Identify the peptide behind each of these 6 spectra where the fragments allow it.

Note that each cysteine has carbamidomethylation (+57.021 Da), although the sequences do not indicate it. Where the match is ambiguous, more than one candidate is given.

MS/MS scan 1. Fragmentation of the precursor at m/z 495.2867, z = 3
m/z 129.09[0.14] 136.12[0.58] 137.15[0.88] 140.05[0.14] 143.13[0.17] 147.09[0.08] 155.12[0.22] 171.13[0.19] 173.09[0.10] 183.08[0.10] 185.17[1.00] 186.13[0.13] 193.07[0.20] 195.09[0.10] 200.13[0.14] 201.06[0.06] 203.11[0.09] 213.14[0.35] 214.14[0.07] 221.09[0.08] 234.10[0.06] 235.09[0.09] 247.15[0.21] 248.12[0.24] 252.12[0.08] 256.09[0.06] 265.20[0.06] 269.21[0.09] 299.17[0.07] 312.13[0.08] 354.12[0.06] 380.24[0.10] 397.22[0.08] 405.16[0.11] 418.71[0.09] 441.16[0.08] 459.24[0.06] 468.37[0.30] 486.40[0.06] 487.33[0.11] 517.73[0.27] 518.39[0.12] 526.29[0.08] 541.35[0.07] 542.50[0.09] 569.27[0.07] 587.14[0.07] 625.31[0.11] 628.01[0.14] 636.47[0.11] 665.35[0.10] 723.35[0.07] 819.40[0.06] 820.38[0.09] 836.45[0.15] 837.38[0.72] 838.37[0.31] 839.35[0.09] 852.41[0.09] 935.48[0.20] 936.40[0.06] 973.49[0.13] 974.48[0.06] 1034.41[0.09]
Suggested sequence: VIVAQK(+8.01)PDVEQNK(+8.01) (0.99)
Mods: a heavy SILAC label on K6 and a heavy SILAC label on K13 | Protein: Pre-mRNA-splicing factor CWC22 homolog (CWC22, Q9HCG8) | Protein positions: 653-665 | Taxon: Homo sapiens
Fragment assignments:
m/z 129.09[0.14] [unassigned] 136.12[0.58] [unassigned] 137.15[0.88] [y1-H2O] 140.05[0.14] [unassigned] 143.13[0.17] [unassigned] 147.09[0.08] [unassigned] 155.12[0.22] [y1] 171.13[0.19] [unassigned] 173.09[0.10] [unassigned] 183.08[0.10] [unassigned] 185.17[1.00] [a2] 186.13[0.13] [unassigned] 193.07[0.20] [unassigned] 195.09[0.10] [b2-H2O] 200.13[0.14] [unassigned] 201.06[0.06] [unassigned] 203.11[0.09] [unassigned] 213.14[0.35] [b2] 214.14[0.07] [unassigned] 221.09[0.08] [unassigned] 234.10[0.06] [unassigned] 235.09[0.09] [unassigned] 247.15[0.21] [unassigned] 248.12[0.24] [unassigned] 252.12[0.08] [y2-NH3] 256.09[0.06] [b5++] 265.20[0.06] [unassigned] 269.21[0.09] [y2] 299.17[0.07] [unassigned] 312.13[0.08] [b3] 354.12[0.06] [unassigned] 380.24[0.10] [unassigned] 397.22[0.08] [y3] 405.16[0.11] [unassigned] 418.71[0.09] [unassigned] 441.16[0.08] [unassigned] 459.24[0.06] [unassigned] 468.37[0.30] [unassigned] 486.40[0.06] [unassigned] 487.33[0.11] [y8++] 517.73[0.27] [unassigned] 518.39[0.12] [unassigned] 526.29[0.08] [y4] 541.35[0.07] [unassigned] 542.50[0.09] [unassigned] 569.27[0.07] [unassigned] 587.14[0.07] [unassigned] 625.31[0.11] [y5] 628.01[0.14] [unassigned] 636.47[0.11] [y11++] 665.35[0.10] [b12++] 723.35[0.07] [y6-NH3] 819.40[0.06] [y7-H2O] 820.38[0.09] [y7-NH3] 836.45[0.15] [unassigned] 837.38[0.72] [y7] 838.37[0.31] [y7 iso1] 839.35[0.09] [unassigned] 852.41[0.09] [unassigned] 935.48[0.20] [unassigned] 936.40[0.06] [unassigned] 973.49[0.13] [y8] 974.48[0.06] [y8 iso1] 1034.41[0.09] [unassigned]

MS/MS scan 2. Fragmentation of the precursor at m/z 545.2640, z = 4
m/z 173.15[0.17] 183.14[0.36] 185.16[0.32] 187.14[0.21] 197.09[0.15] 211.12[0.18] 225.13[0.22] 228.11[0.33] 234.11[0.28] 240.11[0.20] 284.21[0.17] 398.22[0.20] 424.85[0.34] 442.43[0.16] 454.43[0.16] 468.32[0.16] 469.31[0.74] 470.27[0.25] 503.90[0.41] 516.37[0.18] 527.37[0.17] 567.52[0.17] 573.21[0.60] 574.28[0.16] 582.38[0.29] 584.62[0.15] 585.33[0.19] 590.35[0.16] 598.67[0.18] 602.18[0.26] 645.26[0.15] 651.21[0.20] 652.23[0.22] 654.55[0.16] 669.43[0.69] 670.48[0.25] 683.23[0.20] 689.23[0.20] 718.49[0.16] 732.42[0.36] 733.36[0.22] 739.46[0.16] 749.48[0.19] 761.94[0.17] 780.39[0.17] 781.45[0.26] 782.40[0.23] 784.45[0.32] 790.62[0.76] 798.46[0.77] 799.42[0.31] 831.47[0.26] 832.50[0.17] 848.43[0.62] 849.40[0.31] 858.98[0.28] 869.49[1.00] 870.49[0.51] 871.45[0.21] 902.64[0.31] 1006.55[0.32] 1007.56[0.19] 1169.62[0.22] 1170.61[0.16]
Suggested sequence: LNFSHGSHEYHAESIANVR(+10.01) (0.99)
Mods: a heavy SILAC label on R19 | Protein: Pyruvate kinase PKLR (PKLR, P30613) | Protein positions: 117-135 | Taxon: Homo sapiens
Fragment assignments:
m/z 173.15[0.17] [unassigned] 183.14[0.36] [unassigned] 185.16[0.32] [y1] 187.14[0.21] [unassigned] 197.09[0.15] [unassigned] 211.12[0.18] [b2-NH3] 225.13[0.22] [unassigned] 228.11[0.33] [b2] 234.11[0.28] [unassigned] 240.11[0.20] [unassigned] 284.21[0.17] [y2] 398.22[0.20] [y3] 424.85[0.34] [unassigned] 442.43[0.16] [unassigned] 454.43[0.16] [unassigned] 468.32[0.16] [unassigned] 469.31[0.74] [y4] 470.27[0.25] [y4 iso1] 503.90[0.41] [y9++] 516.37[0.18] [unassigned] 527.37[0.17] [unassigned] 567.52[0.17] [unassigned] 573.21[0.60] [y15+++] 574.28[0.16] [unassigned] 582.38[0.29] [y5] 584.62[0.15] [unassigned] 585.33[0.19] [y10++] 590.35[0.16] [unassigned] 598.67[0.18] [unassigned] 602.18[0.26] [y16+++] 645.26[0.15] [unassigned] 651.21[0.20] [unassigned] 652.23[0.22] [unassigned] 654.55[0.16] [unassigned] 669.43[0.69] [y6] 670.48[0.25] [y6 iso1] 683.23[0.20] [unassigned] 689.23[0.20] [y18+++] 718.49[0.16] [y12++] 732.42[0.36] [unassigned] 733.36[0.22] [unassigned] 739.46[0.16] [unassigned] 749.48[0.19] [unassigned] 761.94[0.17] [y13++] 780.39[0.17] [unassigned] 781.45[0.26] [y7-NH3 or y14-H2O++] 782.40[0.23] [unassigned] 784.45[0.32] [unassigned] 790.62[0.76] [y14++] 798.46[0.77] [y7] 799.42[0.31] [y7 iso1] 831.47[0.26] [unassigned] 832.50[0.17] [unassigned] 848.43[0.62] [unassigned] 849.40[0.31] [unassigned] 858.98[0.28] [y15++] 869.49[1.00] [y8] 870.49[0.51] [y8 iso1] 871.45[0.21] [unassigned] 902.64[0.31] [y16++] 1006.55[0.32] [y9] 1007.56[0.19] [y9 iso1] 1169.62[0.22] [y10] 1170.61[0.16] [y10 iso1]

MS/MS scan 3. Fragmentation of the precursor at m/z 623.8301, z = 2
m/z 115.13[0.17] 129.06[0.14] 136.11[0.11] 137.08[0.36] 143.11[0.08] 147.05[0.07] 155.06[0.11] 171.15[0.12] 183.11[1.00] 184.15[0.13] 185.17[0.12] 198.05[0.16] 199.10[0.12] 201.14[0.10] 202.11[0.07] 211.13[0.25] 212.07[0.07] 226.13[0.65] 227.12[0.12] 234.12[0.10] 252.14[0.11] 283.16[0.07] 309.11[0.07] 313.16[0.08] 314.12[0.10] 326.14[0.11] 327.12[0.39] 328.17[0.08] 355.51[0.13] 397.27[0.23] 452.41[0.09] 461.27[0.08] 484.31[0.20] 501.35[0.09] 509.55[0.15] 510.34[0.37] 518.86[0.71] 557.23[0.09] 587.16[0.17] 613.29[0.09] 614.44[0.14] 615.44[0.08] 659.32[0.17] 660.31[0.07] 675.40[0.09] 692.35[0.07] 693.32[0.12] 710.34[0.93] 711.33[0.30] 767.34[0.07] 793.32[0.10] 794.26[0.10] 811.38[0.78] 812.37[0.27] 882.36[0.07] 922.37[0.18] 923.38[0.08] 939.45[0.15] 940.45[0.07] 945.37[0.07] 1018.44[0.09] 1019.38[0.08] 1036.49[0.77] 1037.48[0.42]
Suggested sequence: PIPQTPESAGNK(+8.01) (0.99)
Mods: a heavy SILAC label on K12 | Protein: Nuclear pore complex protein Nup98-Nup96 (NUP98, P52948) | Protein positions: 666-677 | Taxon: Homo sapiens
Fragment assignments:
m/z 115.13[0.17] [unassigned] 129.06[0.14] [unassigned] 136.11[0.11] [unassigned] 137.08[0.36] [y1-H2O] 143.11[0.08] [unassigned] 147.05[0.07] [unassigned] 155.06[0.11] [y1] 171.15[0.12] [unassigned] 183.11[1.00] [a2] 184.15[0.13] [unassigned] 185.17[0.12] [unassigned] 198.05[0.16] [unassigned] 199.10[0.12] [unassigned] 201.14[0.10] [unassigned] 202.11[0.07] [unassigned] 211.13[0.25] [b2] 212.07[0.07] [unassigned] 226.13[0.65] [unassigned] 227.12[0.12] [unassigned] 234.12[0.10] [unassigned] 252.14[0.11] [y2-NH3] 283.16[0.07] [unassigned] 309.11[0.07] [y3-NH3] 313.16[0.08] [unassigned] 314.12[0.10] [unassigned] 326.14[0.11] [y3] 327.12[0.39] [unassigned] 328.17[0.08] [unassigned] 355.51[0.13] [unassigned] 397.27[0.23] [y4] 452.41[0.09] [unassigned] 461.27[0.08] [unassigned] 484.31[0.20] [y5] 501.35[0.09] [unassigned] 509.55[0.15] [unassigned] 510.34[0.37] [unassigned] 518.86[0.71] [y10++] 557.23[0.09] [unassigned] 587.16[0.17] [unassigned] 613.29[0.09] [y6] 614.44[0.14] [unassigned] 615.44[0.08] [unassigned] 659.32[0.17] [unassigned] 660.31[0.07] [unassigned] 675.40[0.09] [unassigned] 692.35[0.07] [y7-H2O] 693.32[0.12] [y7-NH3] 710.34[0.93] [y7] 711.33[0.30] [y7 iso1] 767.34[0.07] [unassigned] 793.32[0.10] [unassigned] 794.26[0.10] [unassigned] 811.38[0.78] [y8] 812.37[0.27] [y8 iso1] 882.36[0.07] [unassigned] 922.37[0.18] [unassigned] 923.38[0.08] [unassigned] 939.45[0.15] [y9] 940.45[0.07] [y9 iso1] 945.37[0.07] [unassigned] 1018.44[0.09] [y10-H2O] 1019.38[0.08] [unassigned] 1036.49[0.77] [y10] 1037.48[0.42] [y10 iso1]

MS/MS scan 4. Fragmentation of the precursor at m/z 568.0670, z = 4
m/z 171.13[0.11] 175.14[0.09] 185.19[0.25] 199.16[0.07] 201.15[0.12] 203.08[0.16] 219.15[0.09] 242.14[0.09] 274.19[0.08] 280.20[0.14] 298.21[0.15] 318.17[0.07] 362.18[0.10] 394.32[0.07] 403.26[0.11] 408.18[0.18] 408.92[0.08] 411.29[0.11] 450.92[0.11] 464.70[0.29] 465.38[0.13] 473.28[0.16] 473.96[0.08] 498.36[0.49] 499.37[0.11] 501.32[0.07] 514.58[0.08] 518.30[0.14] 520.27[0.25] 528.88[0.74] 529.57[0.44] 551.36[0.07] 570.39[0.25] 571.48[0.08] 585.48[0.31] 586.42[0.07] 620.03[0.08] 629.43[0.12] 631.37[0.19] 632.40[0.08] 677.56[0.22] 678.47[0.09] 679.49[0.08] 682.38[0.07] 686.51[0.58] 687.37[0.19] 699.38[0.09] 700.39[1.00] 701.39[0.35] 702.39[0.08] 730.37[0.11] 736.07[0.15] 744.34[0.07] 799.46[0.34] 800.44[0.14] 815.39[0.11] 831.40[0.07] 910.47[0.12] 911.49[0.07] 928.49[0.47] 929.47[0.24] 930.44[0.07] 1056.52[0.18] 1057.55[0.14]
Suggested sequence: K(+8.01)VQHQDALQISDVVMASLLR(+10.01) (0.99)
Mods: a heavy SILAC label on K1 and a heavy SILAC label on R20 | Protein: Importin subunit beta-1 (KPNB1, Q14974) | Protein positions: 594-613 | Taxon: Homo sapiens
Fragment assignments:
m/z 171.13[0.11] [unassigned] 175.14[0.09] [unassigned] 185.19[0.25] [y1] 199.16[0.07] [unassigned] 201.15[0.12] [unassigned] 203.08[0.16] [unassigned] 219.15[0.09] [b2-NH3] 242.14[0.09] [unassigned] 274.19[0.08] [unassigned] 280.20[0.14] [y2-H2O] 298.21[0.15] [y2] 318.17[0.07] [unassigned] 362.18[0.10] [unassigned] 394.32[0.07] [y3-NH3] 403.26[0.11] [unassigned] 408.18[0.18] [b7++] 408.92[0.08] [unassigned] 411.29[0.11] [y3] 450.92[0.11] [unassigned] 464.70[0.29] [b8++] 465.38[0.13] [unassigned] 473.28[0.16] [a4] 473.96[0.08] [unassigned] 498.36[0.49] [y4] 499.37[0.11] [y4 iso1] 501.32[0.07] [b4] 514.58[0.08] [unassigned] 518.30[0.14] [unassigned] 520.27[0.25] [unassigned] 528.88[0.74] [b9++] 529.57[0.44] [unassigned] 551.36[0.07] [y5-H2O] 570.39[0.25] [unassigned] 571.48[0.08] [unassigned] 585.48[0.31] [b10++] 586.42[0.07] [unassigned] 620.03[0.08] [b11-H2O++] 629.43[0.12] [unassigned] 631.37[0.19] [unassigned] 632.40[0.08] [unassigned] 677.56[0.22] [b12-H2O++] 678.47[0.09] [unassigned] 679.49[0.08] [unassigned] 682.38[0.07] [y6-H2O] 686.51[0.58] [b12++] 687.37[0.19] [unassigned] 699.38[0.09] [unassigned] 700.39[1.00] [y6] 701.39[0.35] [y6 iso1] 702.39[0.08] [unassigned] 730.37[0.11] [unassigned] 736.07[0.15] [b13++] 744.34[0.07] [b6] 799.46[0.34] [y7] 800.44[0.14] [y7 iso1] 815.39[0.11] [b7] 831.40[0.07] [unassigned] 910.47[0.12] [b8-H2O] 911.49[0.07] [unassigned] 928.49[0.47] [b8] 929.47[0.24] [b8 iso1] 930.44[0.07] [unassigned] 1056.52[0.18] [b9] 1057.55[0.14] [b9 iso1]

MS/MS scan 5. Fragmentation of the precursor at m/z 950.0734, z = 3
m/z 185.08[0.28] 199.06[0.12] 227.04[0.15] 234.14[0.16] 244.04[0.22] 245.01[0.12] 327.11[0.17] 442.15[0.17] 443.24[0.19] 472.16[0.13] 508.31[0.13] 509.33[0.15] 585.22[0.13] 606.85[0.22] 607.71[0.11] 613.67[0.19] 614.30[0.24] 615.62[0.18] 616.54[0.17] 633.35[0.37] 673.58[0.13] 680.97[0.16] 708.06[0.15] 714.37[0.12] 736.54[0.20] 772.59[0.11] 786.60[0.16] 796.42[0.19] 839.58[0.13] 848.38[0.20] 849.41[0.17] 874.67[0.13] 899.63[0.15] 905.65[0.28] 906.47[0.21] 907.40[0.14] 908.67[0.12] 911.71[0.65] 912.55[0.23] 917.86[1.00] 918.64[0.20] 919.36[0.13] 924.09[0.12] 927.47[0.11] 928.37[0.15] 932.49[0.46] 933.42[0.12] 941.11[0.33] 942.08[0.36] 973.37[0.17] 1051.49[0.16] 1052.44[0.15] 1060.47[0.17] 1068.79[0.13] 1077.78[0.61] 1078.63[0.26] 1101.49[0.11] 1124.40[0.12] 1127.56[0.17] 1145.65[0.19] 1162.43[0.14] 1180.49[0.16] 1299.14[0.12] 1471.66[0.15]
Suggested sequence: no confident match

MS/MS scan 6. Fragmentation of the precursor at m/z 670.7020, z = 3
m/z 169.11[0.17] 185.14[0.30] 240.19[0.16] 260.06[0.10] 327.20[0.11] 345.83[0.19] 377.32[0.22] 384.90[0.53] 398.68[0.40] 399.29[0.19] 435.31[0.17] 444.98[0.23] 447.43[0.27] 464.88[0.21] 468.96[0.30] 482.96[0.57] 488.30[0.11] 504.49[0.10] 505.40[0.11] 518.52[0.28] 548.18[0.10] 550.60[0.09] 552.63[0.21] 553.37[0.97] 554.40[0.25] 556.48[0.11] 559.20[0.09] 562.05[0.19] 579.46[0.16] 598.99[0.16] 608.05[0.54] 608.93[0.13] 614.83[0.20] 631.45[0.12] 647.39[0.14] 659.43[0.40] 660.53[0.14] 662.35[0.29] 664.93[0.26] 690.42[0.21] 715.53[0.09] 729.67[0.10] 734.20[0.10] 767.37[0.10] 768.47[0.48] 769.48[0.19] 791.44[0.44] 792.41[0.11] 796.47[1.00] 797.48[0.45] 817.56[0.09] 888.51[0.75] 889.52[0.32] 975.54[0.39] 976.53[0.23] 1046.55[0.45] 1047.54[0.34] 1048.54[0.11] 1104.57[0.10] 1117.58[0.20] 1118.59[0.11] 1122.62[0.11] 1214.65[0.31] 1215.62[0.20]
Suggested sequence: PIR(+10.01)PGQHPAASPTHPSAIR(+10.01) (0.99)
Mods: a heavy SILAC label on R3 and a heavy SILAC label on R19 | Protein: Kinesin-1 heavy chain (KIF5B, P33176) | Protein positions: 923-941 | Taxon: Homo sapiens
Fragment assignments:
m/z 169.11[0.17] [unassigned] 185.14[0.30] [y1] 240.19[0.16] [unassigned] 260.06[0.10] [unassigned] 327.20[0.11] [unassigned] 345.83[0.19] [y6++ or b10+++] 377.32[0.22] [b3] 384.90[0.53] [unassigned] 398.68[0.40] [b7++] 399.29[0.19] [unassigned] 435.31[0.17] [unassigned] 444.98[0.23] [y8++] 447.43[0.27] [b8++] 464.88[0.21] [unassigned] 468.96[0.30] [unassigned] 482.96[0.57] [b9++] 488.30[0.11] [y9++] 504.49[0.10] [unassigned] 505.40[0.11] [unassigned] 518.52[0.28] [b10++] 548.18[0.10] [unassigned] 550.60[0.09] [unassigned] 552.63[0.21] [unassigned] 553.37[0.97] [y5] 554.40[0.25] [y5 iso1] 556.48[0.11] [unassigned] 559.20[0.09] [y11++] 562.05[0.19] [b11++] 579.46[0.16] [unassigned] 598.99[0.16] [y12-H2O++] 608.05[0.54] [y12++] 608.93[0.13] [unassigned] 614.83[0.20] [unassigned] 631.45[0.12] [a6] 647.39[0.14] [unassigned] 659.43[0.40] [b6] 660.53[0.14] [b6 iso1] 662.35[0.29] [unassigned] 664.93[0.26] [p-H2O+++] 690.42[0.21] [y6] 715.53[0.09] [unassigned] 729.67[0.10] [b14++] 734.20[0.10] [unassigned] 767.37[0.10] [unassigned] 768.47[0.48] [unassigned] 769.48[0.19] [unassigned] 791.44[0.44] [y7] 792.41[0.11] [y7 iso1] 796.47[1.00] [b7] 797.48[0.45] [b7 iso1] 817.56[0.09] [y16++] 888.51[0.75] [y8] 889.52[0.32] [y8 iso1] 975.54[0.39] [y9] 976.53[0.23] [y9 iso1] 1046.55[0.45] [y10] 1047.54[0.34] [y10 iso1] 1048.54[0.11] [unassigned] 1104.57[0.10] [b11-H2O] 1117.58[0.20] [y11] 1118.59[0.11] [y11 iso1] 1122.62[0.11] [b11] 1214.65[0.31] [y12] 1215.62[0.20] [y12 iso1]

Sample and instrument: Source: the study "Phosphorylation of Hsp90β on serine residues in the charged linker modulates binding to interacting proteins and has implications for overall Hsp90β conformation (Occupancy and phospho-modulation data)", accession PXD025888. The sample was sourced from Homo sapiens. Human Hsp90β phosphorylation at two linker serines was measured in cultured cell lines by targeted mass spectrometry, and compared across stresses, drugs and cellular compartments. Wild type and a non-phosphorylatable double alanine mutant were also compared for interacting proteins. Which instrument? Orbitrap Fusion. Expect fragment mass errors of up to 0.5 m/z.